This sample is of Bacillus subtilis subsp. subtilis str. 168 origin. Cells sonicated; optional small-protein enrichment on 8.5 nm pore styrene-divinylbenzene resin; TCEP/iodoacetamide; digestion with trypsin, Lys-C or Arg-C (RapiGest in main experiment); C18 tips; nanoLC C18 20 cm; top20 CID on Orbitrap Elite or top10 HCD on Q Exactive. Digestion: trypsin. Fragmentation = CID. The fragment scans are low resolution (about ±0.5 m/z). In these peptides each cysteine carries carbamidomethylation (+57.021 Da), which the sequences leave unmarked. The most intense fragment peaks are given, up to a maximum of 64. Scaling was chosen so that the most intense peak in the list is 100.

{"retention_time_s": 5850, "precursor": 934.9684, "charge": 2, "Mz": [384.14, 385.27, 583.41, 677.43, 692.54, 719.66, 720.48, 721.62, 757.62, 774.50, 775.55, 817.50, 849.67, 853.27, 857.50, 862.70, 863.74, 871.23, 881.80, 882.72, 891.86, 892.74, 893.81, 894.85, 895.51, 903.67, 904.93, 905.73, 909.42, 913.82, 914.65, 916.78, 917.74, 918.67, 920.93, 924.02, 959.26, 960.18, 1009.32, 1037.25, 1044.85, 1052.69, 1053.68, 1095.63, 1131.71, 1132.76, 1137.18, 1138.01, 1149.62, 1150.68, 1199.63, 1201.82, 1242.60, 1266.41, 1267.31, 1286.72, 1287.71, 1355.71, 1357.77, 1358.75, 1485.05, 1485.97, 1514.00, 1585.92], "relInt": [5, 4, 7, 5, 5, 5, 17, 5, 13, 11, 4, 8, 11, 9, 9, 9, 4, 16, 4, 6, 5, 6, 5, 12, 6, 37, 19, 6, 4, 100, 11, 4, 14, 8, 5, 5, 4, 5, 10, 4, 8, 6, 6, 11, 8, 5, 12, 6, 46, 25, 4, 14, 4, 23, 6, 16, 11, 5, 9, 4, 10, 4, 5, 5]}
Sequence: [Carbamyl]-LNLQAHPYDFIETHK
Chance of being right: 80%
Explained peaks:
mz,ion
385.27,y3
774.50,y6
1052.69,y8
1149.62,y9
1286.72,y10
1357.77,y11
583.41,b5
720.48,b6
817.50,b7
1095.63,b9
1242.60,b10
1355.71,b11
1585.92,b13
1131.71,y9-H2O
692.54,a6
721.62,b6 M+1
775.55,y6 M+1
1132.76,y9-H2O M+1
1150.68,y9 M+1
1287.71,y10 M+1
1358.75,y11 M+1